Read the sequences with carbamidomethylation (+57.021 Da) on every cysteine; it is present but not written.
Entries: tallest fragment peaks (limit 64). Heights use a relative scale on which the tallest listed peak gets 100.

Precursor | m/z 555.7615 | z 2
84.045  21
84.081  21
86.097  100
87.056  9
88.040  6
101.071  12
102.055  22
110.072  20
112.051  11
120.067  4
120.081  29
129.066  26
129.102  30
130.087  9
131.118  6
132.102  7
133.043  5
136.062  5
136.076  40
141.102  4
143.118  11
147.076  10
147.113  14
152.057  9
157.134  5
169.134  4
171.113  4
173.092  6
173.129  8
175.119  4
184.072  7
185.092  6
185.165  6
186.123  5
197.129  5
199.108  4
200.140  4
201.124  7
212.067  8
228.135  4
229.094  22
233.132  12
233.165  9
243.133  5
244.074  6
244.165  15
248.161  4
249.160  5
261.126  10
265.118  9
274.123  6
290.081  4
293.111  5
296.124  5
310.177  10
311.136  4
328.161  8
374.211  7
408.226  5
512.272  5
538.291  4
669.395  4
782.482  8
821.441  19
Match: ECPSVLDYK (0.98)
Monoisotopic mass: 1109.5063 Da
Error: +1.9 ppm
Bond coverage: 4 of 8
From protein: Phosphoserine aminotransferase (Psat1, Q99K85)
Protein positions: 223-231
Taxon: Mus musculus
Precursor neutral mass: 1109.508 Da
Fragment annotation:
- 84.045: imm(E-H2O)
- 84.081: imm(K-NH3)
- 86.097: imm(L/I)
- 88.040: imm(D)
- 102.055: a1
- 129.102: y1-H2O
- 130.087: y1-NH3
- 133.043: imm(C(cam))
- 136.076: imm(Y)
- 147.113: y1
- 290.081: b2
- 310.177: y2
- 512.272: int. PSVLD
- 538.291: y4
- 821.441: y7

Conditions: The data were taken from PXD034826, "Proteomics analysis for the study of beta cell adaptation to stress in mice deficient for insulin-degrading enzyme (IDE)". Organism of origin: Mus musculus. Digestion: trypsin. Measurements were performed with timsTOF as the instrument. Fragments with a clear isotope pattern were recalculated as singly charged ions.